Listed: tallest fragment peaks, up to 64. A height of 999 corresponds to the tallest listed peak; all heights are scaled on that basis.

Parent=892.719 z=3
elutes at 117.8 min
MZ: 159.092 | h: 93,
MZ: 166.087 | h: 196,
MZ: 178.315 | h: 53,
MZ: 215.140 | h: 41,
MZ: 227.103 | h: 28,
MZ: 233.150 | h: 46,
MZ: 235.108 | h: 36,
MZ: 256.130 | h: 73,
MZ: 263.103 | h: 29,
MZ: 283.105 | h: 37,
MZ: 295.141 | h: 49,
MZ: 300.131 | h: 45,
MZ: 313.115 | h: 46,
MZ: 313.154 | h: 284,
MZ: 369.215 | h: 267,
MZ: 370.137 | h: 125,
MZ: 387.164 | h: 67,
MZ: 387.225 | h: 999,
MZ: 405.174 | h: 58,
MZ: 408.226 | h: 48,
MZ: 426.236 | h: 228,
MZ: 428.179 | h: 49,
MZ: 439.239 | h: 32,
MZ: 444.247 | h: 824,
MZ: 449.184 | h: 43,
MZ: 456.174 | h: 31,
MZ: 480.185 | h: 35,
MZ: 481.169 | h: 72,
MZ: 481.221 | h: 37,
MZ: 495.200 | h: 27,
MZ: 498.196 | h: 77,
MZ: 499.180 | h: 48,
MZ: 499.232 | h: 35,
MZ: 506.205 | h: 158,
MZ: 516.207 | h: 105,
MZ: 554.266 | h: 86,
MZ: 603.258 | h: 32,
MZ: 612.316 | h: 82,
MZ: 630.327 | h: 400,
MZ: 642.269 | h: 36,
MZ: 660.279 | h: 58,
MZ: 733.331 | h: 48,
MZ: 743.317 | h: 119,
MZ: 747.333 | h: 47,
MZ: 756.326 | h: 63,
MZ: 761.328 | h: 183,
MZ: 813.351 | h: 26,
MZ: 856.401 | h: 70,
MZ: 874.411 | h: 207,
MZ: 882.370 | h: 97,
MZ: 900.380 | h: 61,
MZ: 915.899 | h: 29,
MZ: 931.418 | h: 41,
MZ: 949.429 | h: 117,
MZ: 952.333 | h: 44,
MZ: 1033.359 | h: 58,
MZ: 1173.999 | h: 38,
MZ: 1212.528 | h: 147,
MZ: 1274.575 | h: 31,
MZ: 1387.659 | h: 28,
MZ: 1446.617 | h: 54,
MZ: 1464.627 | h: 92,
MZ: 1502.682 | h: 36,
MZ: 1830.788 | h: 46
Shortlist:
#1 ESNGQPEN[Deamidated]NYKTTPPMLDSDGSFF [very low]
#2 ESNGQPENN[Deamidated]YKTTPPMLDSDGSFF [very low]
Same sequence; the site is what is uncertain.
Assignments, assuming the first:
mz,ion
166.09,y1
313.15,y2
1212.53,y11
516.21,b5
1464.63,b13
313.12,b3-H2O
370.14,b4-H2O
498.20,b5-H2O
499.18,b5-NH3
1446.62,b13-H2O
1174.00,b22-NH3++

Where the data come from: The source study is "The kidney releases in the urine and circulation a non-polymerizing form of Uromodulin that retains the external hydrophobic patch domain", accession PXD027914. Origin (species): Homo sapiens. The sample: method: Orbitrap Fusion Lumos, chymotrypsin digest, EThcD. Proteolysis: chymotrypsin. The spectra were recorded with HCD fragmentation.